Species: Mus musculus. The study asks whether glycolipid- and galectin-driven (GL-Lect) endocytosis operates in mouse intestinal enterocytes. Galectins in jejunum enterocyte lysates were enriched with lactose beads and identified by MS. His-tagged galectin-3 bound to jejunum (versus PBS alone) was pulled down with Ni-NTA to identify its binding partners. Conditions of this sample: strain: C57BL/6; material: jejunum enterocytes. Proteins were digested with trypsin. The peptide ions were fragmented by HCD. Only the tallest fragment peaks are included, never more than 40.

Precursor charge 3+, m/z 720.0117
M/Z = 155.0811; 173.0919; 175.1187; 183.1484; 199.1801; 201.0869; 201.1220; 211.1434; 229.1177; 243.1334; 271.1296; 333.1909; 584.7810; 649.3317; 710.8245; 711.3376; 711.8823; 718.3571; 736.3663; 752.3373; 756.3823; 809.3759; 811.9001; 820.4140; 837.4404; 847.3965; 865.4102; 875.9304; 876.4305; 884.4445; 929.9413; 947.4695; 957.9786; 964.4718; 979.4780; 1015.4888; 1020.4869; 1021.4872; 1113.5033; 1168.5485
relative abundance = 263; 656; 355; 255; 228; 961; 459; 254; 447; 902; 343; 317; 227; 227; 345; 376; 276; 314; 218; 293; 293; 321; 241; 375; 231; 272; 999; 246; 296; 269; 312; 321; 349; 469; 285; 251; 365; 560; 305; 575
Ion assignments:
  173.0919 a2
  201.0869 b2
  752.3373 y12 2+
  929.9413 y15 2+
  979.4780 y16 2+
  1113.5033 y9
Top candidate: AEVELIM[Oxidation]DKGDEFEFLEK - good
Modified residues: oxidation on M7
Molecular formula: C96H148N20O34S
Calculated monoisotopic mass: 2157.0188 Da
Precursor mass error: -2.5 ppm
Bonds covered: 4 of 17
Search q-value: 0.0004
From protein: E3 ubiquitin/ISG15 ligase TRIM25 (Trim25, Q61510)
Precursor neutral mass: 2157.013 Da
Order not shown by the fragments: A1-E2, E4-I6, M7-K9, G10-K18